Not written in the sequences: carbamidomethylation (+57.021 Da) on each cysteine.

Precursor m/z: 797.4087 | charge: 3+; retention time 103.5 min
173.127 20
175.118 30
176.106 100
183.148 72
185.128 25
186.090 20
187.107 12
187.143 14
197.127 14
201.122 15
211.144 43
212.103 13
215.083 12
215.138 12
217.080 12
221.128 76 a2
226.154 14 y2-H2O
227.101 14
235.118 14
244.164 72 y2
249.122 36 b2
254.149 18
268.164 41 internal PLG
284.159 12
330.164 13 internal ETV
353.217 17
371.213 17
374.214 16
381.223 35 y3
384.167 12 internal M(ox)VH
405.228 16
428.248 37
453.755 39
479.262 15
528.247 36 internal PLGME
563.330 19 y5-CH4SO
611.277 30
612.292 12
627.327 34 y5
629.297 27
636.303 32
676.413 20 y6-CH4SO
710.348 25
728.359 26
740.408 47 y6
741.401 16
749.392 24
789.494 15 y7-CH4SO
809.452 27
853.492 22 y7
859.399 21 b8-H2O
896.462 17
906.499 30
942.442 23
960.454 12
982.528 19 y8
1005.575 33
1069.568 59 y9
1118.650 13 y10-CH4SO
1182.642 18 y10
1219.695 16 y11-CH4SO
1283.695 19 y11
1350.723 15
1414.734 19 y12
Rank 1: FTPLGMETVMTLSEILM(ox)VHPK
How sure: confident, 99%
Error: -2.2 ppm; Backbone bonds with an ion: 11 of 20; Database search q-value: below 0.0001; Taxon: Nitrospira moscoviensis; Stretches of unproven order: F1-T2, P3-V9, M17-V18, P20-K21

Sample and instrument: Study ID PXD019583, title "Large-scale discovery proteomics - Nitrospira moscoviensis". The sample was prepared from Nitrospira moscoviensis. The sample: run type: fraction series; strain: M-1; genome: NZ_CP011801.1; material: cells; medium: NOB mineral salts medium with nitrite; setting: membrane bioreactor, steady state; extract: soluble protein fraction, high pH reversed-phase fractionated; fraction: high pH fraction 8. Digest: trypsin. For these measurements the instrument was Q Exactive.